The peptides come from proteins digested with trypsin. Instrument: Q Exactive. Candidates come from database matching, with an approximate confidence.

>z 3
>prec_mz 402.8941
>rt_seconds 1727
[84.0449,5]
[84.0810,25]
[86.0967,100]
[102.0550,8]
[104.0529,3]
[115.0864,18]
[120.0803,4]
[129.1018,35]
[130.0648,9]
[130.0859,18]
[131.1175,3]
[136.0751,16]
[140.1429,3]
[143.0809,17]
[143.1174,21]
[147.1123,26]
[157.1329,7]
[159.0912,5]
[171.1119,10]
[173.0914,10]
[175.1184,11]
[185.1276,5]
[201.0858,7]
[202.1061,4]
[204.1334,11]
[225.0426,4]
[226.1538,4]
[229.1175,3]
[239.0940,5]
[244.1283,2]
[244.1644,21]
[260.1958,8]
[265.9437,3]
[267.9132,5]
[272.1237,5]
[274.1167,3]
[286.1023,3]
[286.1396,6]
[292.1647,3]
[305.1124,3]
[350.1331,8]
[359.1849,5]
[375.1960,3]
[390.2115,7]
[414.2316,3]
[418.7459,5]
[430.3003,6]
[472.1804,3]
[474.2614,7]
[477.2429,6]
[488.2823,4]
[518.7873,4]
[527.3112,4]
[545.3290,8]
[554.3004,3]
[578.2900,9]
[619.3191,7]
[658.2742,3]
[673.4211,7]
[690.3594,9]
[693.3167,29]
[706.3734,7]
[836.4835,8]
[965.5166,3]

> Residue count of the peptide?
11 residues.

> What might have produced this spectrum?
VAAEYKDGILK
Probability: 0.99
Competing matches: none found

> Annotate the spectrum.
84.0449,Imm-E-H2O
84.0810,Imm-K-NH3
86.0967,Imm-L/I
102.0550,Imm-E
115.0864,int AA-CO
129.1018,y1-H2O
130.0859,y1-NH3
136.0751,Imm-Y
143.0809,int AA
143.1174,a2
147.1123,y1
171.1119,b2
173.0914,int AE-CO
201.0858,int AE
244.1283,int KD
260.1958,y2
272.1237,int AAE
286.1396,int DGI
292.1647,int YK
414.2316,int KDGI
418.7459,y7++
430.3003,y4
474.2614,y8-H2O++
518.7873,y9++
527.3112,y5-H2O
545.3290,y5
554.3004,y10++
673.4211,y6
836.4835,y7
965.5166,y8

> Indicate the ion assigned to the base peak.
The ion observed at m/z 86.0967 is Imm-L/I. It represents the immonium ion of leucine or isoleucine.

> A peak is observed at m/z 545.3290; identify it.
For m/z 545.3290, the assignment is y5: the last 5 residues (DGILK), charge 1+.

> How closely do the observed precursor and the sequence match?
With a calculated m/z of 402.8958, the error comes to -4.2 ppm.

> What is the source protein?
Heat shock protein, Hsp20 family (NITMOv2_3932, A0A0K2GI74), residues 128 to 138.